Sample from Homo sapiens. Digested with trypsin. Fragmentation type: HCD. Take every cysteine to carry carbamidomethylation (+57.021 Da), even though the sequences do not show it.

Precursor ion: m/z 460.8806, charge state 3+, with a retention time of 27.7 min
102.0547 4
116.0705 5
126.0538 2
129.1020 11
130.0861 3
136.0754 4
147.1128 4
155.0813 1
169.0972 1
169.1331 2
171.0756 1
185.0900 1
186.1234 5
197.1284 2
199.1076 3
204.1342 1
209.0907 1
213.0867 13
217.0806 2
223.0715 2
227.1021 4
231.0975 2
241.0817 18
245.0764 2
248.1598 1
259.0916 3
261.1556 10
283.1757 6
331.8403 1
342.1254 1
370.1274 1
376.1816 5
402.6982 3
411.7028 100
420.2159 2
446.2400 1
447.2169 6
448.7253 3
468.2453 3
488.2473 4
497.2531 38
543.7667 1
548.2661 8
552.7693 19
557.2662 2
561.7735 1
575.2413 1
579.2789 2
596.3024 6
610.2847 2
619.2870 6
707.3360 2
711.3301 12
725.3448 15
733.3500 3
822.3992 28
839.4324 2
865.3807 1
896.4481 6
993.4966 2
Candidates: {"(+42.01)-TDEPGKYTADGGK": "99%"}
Modified residues: acetylation on the N-terminus | Monoisotopic mass: 1379.6205 Da | Precursor mass error: -0.4 ppm | Matched intensity: 83% | Bonds covered: 12 of 12 | Source protein: Lipocalin-1 (LCN1, P31025) | Protein positions: 89-101 | Organism: Homo sapiens | Observed mass: 1379.620 Da | Order not fixed by the main ion series: none
Interpreted peaks:
ion	m/z
y8-NH3++	411.70
y10++	497.25
y8-NH3	822.40
y11-H2O++	552.77
b2-H2O	241.08
y7	711.33
y1-H2O	129.10
y3	261.16
y6	548.27
y5	447.22
y9	896.45
internal-PGK	283.18
y12++	619.29
a1	116.07
y4	376.18
y2-H2O	186.12
internal-EP	227.10
immonium Y	136.08
y1	147.11
immonium E	102.05
y10-H2O++	488.25
b2	259.09
y9++	448.73
y1-NH3	130.09
internal-EP-CO	199.11
internal-DE	245.08
y10	993.50
a2	231.10
internal-DE-CO	217.08
y8++	420.22
y8	839.43
y12-H2O++	610.28
y11++	561.77
internal-PGKY	446.24
b3-H2O	370.13
internal-PG	155.08
internal-EP-H2O	209.09
y10+++	331.84
y2	204.13